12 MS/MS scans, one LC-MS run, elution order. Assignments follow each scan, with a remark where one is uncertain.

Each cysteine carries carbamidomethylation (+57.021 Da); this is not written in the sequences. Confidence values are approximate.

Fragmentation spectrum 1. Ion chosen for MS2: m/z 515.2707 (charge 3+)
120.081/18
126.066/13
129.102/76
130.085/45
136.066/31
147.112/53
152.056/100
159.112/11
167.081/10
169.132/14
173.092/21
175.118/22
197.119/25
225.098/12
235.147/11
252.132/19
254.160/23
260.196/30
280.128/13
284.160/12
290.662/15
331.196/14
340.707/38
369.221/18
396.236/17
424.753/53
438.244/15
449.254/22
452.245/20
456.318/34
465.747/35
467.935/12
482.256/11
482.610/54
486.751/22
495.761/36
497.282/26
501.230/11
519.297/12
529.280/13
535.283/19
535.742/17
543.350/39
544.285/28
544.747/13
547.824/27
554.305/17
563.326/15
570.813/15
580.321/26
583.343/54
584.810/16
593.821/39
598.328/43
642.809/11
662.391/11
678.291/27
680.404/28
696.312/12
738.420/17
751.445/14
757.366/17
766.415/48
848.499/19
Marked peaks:
129.102 → y1-H2O
482.610 → precursor-H3PO4(3+)
147.112 → y1
424.753 → y8(2+)
766.415 → b8-H3PO4
130.085 → y1-NH3
598.328 → b6-H3PO4
593.821 → b12-H3PO4(2+)
543.350 → y5
340.707 → y6(2+)
495.761 → b10-H3PO4(2+)
456.318 → y4
260.196 → y2
544.285 → b11-H3PO4(2+)
680.404 → y6
678.291 → b6-H2O
497.282 → b5-H3PO4
452.245 → b9-H3PO4(2+)
848.499 → y8
396.236 → b4-H3PO4
535.742 → b10-H2O(2+)
751.445 → y7
544.747 → b10(2+)
696.312 → b6
225.098 → internal HS
284.160 → internal SPV
501.230 → b9(2+)
662.391 → y6-H2O
642.809 → b12(2+)
ID: GRLS[Phospho]TTPAHSPVLK [80%]; else GRLST[Phospho]TPAHSPVLK [10%]; else GRLSTT[Phospho]PAHSPVLK [5%]
Positional isomers that this scan does not fully resolve.

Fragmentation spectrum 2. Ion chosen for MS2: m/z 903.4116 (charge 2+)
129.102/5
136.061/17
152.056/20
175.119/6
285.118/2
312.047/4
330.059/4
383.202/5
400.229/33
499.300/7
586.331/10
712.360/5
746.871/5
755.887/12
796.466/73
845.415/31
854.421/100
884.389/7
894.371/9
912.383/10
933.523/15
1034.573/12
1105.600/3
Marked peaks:
854.421 → precursor-H3PO4(2+)
796.466 → y8
400.229 → y4
933.523 → y9
1034.573 → y10
755.887 → y16(2+)
912.383 → b10-H3PO4
586.331 → y6
499.300 → y5
175.119 → y1
712.360 → y15(2+)
383.202 → y4-NH3
746.871 → y16-H2O(2+)
1105.600 → y11
285.118 → b3-H3PO4
ID: S[Phospho]QSSGSSATHPISVPGAR [45%]; else SQS[Phospho]SGSSATHPISVPGAR [35%]; else SQSS[Phospho]GSSATHPISVPGAR [10%]; else SQSSGS[Phospho]SATHPISVPGAR [5%]
Positional isomers that this scan does not fully resolve.

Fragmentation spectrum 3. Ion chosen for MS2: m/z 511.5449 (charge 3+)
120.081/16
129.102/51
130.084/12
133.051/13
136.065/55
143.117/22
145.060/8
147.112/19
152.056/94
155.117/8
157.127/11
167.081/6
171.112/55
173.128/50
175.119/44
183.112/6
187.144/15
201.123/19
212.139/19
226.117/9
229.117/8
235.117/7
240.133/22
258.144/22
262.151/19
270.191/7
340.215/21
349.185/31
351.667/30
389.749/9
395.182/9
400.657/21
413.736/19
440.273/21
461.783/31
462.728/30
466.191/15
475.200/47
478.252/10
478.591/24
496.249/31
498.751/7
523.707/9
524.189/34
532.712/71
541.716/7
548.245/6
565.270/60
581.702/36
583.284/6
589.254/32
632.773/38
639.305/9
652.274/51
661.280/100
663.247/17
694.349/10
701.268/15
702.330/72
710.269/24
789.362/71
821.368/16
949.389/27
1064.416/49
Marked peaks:
661.280 → y12-H3PO4(2+)
702.330 → y6-H3PO4
532.712 → y9-H3PO4(2+)
789.362 → y7-H3PO4
565.270 → y5-H3PO4
171.112 → b2
173.128 → internal SL-CO
1064.416 → y9-H3PO4
475.200 → y8-H3PO4(2+)
175.119 → y1
632.773 → y11-H3PO4(2+)
581.702 → y9(2+)
524.189 → y8(2+)
589.254 → y10-H3PO4(2+)
496.249 → y4
349.185 → y3
351.667 → y6-H3PO4(2+)
949.389 → y8-H3PO4
710.269 → y12(2+)
240.133 → b3-H2O
143.117 → a2
258.144 → b3
400.657 → y6(2+)
201.123 → internal SL
262.151 → y2
663.247 → y5
120.081 → F immonium
701.268 → y12-H2O(2+)
395.182 → y7-H3PO4(2+)
229.117 → internal LD
145.060 → internal GS
183.112 → internal SL-H2O
ID: LGSLDCSHS[Phospho]FSSR [99%]

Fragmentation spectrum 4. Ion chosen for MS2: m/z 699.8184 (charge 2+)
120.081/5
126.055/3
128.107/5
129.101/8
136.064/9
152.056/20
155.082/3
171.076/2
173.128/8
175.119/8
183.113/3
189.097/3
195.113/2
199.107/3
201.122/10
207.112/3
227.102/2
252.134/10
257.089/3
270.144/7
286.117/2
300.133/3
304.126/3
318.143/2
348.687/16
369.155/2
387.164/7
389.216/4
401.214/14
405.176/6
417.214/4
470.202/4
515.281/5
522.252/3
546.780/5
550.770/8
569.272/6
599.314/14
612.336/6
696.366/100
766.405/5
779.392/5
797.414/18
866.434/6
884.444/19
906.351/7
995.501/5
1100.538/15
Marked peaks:
696.366 → y6
884.444 → y8
797.414 → y7
348.687 → y6(2+)
1100.538 → y10-H3PO4
599.314 → y5
401.214 → y3
201.122 → b2
550.770 → y10-H3PO4(2+)
175.119 → y1
173.128 → a2
270.144 → b3-H3PO4
866.434 → y8-H2O
120.081 → F immonium
417.214 → b4-H3PO4
183.113 → b2-H2O
522.252 → internal PPTPE
199.107 → internal TP
227.102 → internal PE
195.113 → internal PP
ID: VTS[Phospho]FSTPPTPER [98%]

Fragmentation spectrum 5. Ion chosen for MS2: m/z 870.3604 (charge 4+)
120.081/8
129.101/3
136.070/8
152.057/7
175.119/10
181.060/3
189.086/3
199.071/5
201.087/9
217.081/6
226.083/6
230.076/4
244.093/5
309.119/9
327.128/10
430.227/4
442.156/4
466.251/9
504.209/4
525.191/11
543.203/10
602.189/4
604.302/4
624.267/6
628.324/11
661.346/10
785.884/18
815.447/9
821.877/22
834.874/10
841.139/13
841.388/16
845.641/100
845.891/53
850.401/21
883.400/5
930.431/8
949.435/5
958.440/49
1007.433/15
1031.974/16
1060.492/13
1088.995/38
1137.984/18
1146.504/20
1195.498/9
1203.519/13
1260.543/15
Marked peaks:
958.440 → y16-H3PO4(2+)
1088.995 → y19-H3PO4(2+)
850.401 → y14-H3PO4(2+)
1146.504 → y20-H3PO4(2+)
785.884 → y13-H3PO4(2+)
1137.984 → y19(2+)
1031.974 → y17-H3PO4(2+)
1007.433 → y16(2+)
1060.492 → y18-H3PO4(2+)
628.324 → y11-H3PO4(2+)
175.119 → y1
327.128 → b3-H2O
543.203 → b5-H2O
834.874 → y13(2+)
1195.498 → y20(2+)
466.251 → y4
201.087 → internal AE
120.081 → F immonium
217.081 → b2
199.071 → b2-H2O
244.093 → internal QD
883.400 → y7
442.156 → b4-H2O
230.076 → internal ND
189.086 → a2
ID: ESQDTVAENDDGGFSEEWEAQRDS[Phospho]HLGPHR [90%]

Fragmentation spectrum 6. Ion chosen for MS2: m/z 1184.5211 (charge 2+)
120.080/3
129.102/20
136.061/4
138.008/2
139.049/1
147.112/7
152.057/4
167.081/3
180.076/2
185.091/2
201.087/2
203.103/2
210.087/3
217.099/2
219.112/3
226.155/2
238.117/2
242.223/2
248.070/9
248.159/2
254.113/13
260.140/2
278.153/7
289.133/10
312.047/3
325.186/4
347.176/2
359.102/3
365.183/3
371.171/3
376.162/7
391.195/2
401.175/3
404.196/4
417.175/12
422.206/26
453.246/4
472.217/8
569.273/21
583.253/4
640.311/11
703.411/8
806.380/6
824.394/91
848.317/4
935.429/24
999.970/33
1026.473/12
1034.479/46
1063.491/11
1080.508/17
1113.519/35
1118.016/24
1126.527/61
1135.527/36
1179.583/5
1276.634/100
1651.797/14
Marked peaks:
1276.634 → y12
824.394 → y8
1034.479 → y19-H3PO4(2+)
1135.527 → precursor-H3PO4(2+)
999.970 → y18(2+)
422.206 → y4
935.429 → y9-NH3
569.273 → y5
129.102 → y1-H2O
1080.508 → y10
1651.797 → y15
640.311 → y6
1063.491 → y10-NH3
289.133 → internal CK
248.070 → internal SC
376.162 → internal SCK
278.153 → y2
147.112 → y1
806.380 → y8-H2O
1179.583 → y11
325.186 → internal PVQ
453.246 → internal PVQQ
404.196 → y4-H2O
120.080 → F immonium
219.112 → internal FA
365.183 → y3
201.087 → internal AE
185.091 → b2-H2O
260.140 → y2-H2O
203.103 → b2
347.176 → y3-H2O
226.155 → internal KP
ID: TTS[Phospho]FAESCKPVQQPSAFGSMK [95%]

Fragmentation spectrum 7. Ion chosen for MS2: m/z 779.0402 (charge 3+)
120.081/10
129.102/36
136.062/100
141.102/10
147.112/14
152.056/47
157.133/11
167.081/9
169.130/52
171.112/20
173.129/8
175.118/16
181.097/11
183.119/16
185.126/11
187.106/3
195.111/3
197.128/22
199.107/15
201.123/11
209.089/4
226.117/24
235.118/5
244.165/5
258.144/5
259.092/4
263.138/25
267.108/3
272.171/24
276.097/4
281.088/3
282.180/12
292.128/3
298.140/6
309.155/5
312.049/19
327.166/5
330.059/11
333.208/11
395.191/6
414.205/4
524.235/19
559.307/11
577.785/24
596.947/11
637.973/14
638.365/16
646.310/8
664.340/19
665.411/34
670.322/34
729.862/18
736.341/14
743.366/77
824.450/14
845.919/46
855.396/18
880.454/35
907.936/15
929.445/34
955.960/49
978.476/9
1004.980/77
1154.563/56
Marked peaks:
743.366 → y12(2+)
1004.980 → y17(2+)
1154.563 → y9
929.445 → b9-H2O
670.322 → y17(3+)
272.171 → y2
577.785 → y9(2+)
171.112 → a2
524.235 → internal PPAEE
175.118 → y1
199.107 → b2
907.936 → y15(2+)
181.097 → b2-H2O
646.310 → y10(2+)
395.191 → internal PPAE
298.140 → internal PAE
327.166 → b3
309.155 → b3-H2O
ID: TPQPPAEEPPHPLTY[Phospho]SQLPR [90%]

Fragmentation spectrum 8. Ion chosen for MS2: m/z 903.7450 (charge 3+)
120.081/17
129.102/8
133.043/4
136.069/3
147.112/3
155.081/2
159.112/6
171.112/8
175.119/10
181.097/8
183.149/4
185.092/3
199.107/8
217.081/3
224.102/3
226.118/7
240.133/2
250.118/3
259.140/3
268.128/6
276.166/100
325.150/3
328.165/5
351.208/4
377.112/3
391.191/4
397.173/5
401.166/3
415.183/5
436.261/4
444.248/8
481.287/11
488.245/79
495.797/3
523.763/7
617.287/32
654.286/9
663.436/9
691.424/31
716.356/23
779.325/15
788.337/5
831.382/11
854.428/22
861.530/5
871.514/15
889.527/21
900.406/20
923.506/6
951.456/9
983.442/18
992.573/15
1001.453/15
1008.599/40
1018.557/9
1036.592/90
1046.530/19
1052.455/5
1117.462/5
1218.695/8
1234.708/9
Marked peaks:
276.166 → y2
1036.592 → b10
488.245 → y4
1008.599 → a10
617.287 → y5
691.424 → b7
716.356 → y6
889.527 → b9
900.406 → y8-H3PO4
120.081 → F immonium
1001.453 → y9-H3PO4
871.514 → b9-H2O
481.287 → b5
831.382 → y7
175.119 → y1
171.112 → b2
199.107 → internal PT
181.097 → internal PT-H2O
788.337 → y14-H3PO4(2+)
415.183 → internal PTSE
861.530 → a9
436.261 → b9-H2O(2+)
133.043 → C(cam) immonium
391.191 → y3
259.140 → y2-NH3
377.112 → internal SEC
217.081 → internal SE
155.081 → internal GP
ID: LGPGRPLPTFPTSECTS[Phospho]DVEPDTR [95%]

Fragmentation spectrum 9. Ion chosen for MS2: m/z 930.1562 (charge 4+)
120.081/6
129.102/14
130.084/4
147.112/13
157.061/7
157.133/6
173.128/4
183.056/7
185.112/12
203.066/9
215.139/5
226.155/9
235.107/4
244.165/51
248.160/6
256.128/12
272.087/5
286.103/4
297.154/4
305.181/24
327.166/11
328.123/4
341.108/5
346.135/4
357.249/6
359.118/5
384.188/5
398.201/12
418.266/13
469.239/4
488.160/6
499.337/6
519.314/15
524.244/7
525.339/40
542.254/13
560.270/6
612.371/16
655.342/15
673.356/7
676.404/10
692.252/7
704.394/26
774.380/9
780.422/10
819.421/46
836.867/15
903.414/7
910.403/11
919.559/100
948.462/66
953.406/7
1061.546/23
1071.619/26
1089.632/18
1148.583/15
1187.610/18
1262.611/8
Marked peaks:
948.462 → y9
819.421 → y8
704.394 → y7
305.181 → y3
1061.546 → y10
1148.583 → y11
519.314 → y5
129.102 → y1-H2O
147.112 → y1
418.266 → y4
203.066 → b2
1262.611 → y12
692.252 → b7-H3PO4
488.160 → b5-H3PO4
120.081 → F immonium
248.160 → y2
359.118 → b4-H3PO4
272.087 → b3-H3PO4
346.135 → internal GSNS
130.084 → y1-NH3
ID: SDS[Phospho]SEGFLQLPHQDSQDSSSVGSNSLEDGQTLGTK [30%]; else SDSS[Phospho]EGFLQLPHQDSQDSSSVGSNSLEDGQTLGTK [15%]; else SDSSEGFLQLPHQDSQDSSS[Phospho]VGSNSLEDGQTLGTK [10%]; else SDSSEGFLQLPHQDS[Phospho]QDSSSVGSNSLEDGQTLGTK [10%]
Positional isomers that this scan does not fully resolve.

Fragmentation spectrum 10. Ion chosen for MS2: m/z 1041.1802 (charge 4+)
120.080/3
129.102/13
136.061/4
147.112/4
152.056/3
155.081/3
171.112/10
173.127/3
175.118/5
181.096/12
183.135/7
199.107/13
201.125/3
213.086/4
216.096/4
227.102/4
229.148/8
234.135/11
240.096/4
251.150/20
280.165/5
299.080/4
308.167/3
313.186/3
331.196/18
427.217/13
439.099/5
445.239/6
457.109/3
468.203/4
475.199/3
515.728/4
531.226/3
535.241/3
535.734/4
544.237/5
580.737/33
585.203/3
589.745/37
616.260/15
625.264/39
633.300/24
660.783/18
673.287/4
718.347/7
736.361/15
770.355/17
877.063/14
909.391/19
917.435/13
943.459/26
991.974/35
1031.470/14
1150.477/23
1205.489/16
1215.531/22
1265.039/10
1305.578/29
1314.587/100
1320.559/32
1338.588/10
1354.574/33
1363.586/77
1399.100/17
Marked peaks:
1314.587 → y23-H3PO4(2+)
1363.586 → y23(2+)
1354.574 → y23-H2O(2+)
633.300 → y6
1150.477 → y19(2+)
251.150 → b2
909.391 → y23(3+)
331.196 → y3
770.355 → y7
1399.100 → y24(2+)
736.361 → b7
1031.470 → y9
917.435 → y8
199.107 → internal PT
427.217 → internal PTVE
129.102 → y1-H2O
181.096 → internal PT-H2O
171.112 → internal PT-CO
718.347 → b7-H2O
445.239 → y4
673.287 → internal PTVEMD
147.112 → y1
535.734 → b10(2+)
120.080 → F immonium
155.081 → internal GP
201.125 → internal TV
173.127 → internal TV-CO
308.167 → b3
313.186 → y3-H2O
ID: LHGPTETSSCS[Phospho]GAAPTVEMDEELHYAS[Phospho]LNFHGMNPSK [25%]; else LHGPTETSSCS[Phospho]GAAPTVEMDEELHY[Phospho]ASLNFHGMNPSK [25%]; else LHGPTETSS[Phospho]CSGAAPTVEMDEELHYAS[Phospho]LNFHGMNPSK [10%]; else LHGPTETSS[Phospho]CSGAAPTVEMDEELHY[Phospho]ASLNFHGMNPSK [10%]
Positional isomers that this scan does not fully resolve.

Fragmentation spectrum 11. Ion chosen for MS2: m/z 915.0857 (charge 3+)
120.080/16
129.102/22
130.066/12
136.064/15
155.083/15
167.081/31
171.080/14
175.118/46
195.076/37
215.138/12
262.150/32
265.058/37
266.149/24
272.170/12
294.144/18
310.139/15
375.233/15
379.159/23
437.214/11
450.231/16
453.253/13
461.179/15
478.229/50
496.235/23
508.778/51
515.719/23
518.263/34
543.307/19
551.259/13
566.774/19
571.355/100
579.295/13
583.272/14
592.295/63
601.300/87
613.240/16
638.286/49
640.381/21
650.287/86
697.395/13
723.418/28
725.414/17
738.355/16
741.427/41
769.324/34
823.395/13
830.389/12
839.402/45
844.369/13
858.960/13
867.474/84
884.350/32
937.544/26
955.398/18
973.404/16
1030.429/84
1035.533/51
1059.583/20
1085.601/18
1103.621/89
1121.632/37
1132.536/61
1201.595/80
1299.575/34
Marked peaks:
571.355 → y5
601.300 → y11-H3PO4(2+)
650.287 → y11(2+)
1030.429 → b10
1201.595 → y11-H3PO4
1035.533 → y9
175.118 → y1
839.402 → y7
741.427 → y7-H3PO4
265.058 → internal PS[Phospho]
1299.575 → y11
518.263 → y9(2+)
262.150 → y2
937.544 → y9-H3PO4
496.235 → b5-H2O
640.381 → y6-H3PO4
955.398 → b9-H2O
738.355 → y6
973.404 → b9
310.139 → b3-H2O
375.233 → y3
461.179 → internal PS[Phospho]PV
583.272 → b6-H2O
844.369 → b8
215.138 → internal TI
ID: EPTSVSENEGISTIPS[Phospho]PVTS[Phospho]PVLSR [90%]

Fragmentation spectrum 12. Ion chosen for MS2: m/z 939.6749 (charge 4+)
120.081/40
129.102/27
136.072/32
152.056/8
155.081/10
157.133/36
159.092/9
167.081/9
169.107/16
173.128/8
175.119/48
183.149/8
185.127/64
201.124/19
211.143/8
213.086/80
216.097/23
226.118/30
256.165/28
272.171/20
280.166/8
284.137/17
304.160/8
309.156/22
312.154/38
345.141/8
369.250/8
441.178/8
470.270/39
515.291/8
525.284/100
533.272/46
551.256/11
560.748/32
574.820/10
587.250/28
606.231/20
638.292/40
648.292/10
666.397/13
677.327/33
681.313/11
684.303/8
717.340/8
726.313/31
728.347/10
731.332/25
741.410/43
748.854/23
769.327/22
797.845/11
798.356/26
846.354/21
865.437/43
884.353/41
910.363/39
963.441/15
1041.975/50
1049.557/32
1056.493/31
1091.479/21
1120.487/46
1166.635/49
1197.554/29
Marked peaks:
525.284 → b10-H2O(2+)
213.086 → internal PD
185.127 → b2
1166.635 → b11
175.119 → y1
1120.487 → y9
533.272 → y4
741.410 → b7
120.081 → F immonium
910.363 → y7
312.154 → internal VPD
157.133 → a2
560.748 → y9(2+)
1049.557 → b10-H2O
1056.493 → y9-CH4SO
226.118 → internal PQ
256.165 → b3
731.332 → y6-CH4SO
748.854 → y13-H3PO4(2+)
846.354 → y7-CH4SO
201.124 → internal TV
797.845 → y13(2+)
574.820 → b11-H2O(2+)
648.292 → y5
173.128 → internal TV-CO
304.160 → y2
211.143 → internal PL
345.141 → internal DTQ
183.149 → internal PL-CO
369.250 → b4
ID: LAALKDEPQTVPDVPSFGES[Phospho]PPLS[Phospho]PIDM[Oxidation]DTQER [60%]; else LAALKDEPQTVPDVPS[Phospho]FGESPPLS[Phospho]PIDM[Oxidation]DTQER [15%]; else LAALKDEPQT[Phospho]VPDVPSFGESPPLS[Phospho]PIDM[Oxidation]DTQER [5%]
Positional isomers that this scan does not fully resolve.

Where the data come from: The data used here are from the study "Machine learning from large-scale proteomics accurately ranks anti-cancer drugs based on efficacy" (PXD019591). Sample organism: Homo sapiens. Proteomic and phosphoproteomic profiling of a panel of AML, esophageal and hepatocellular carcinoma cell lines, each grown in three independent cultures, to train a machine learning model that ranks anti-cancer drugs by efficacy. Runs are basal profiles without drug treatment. Protease: trypsin. The experiment used Q Exactive Plus as its mass spectrometer.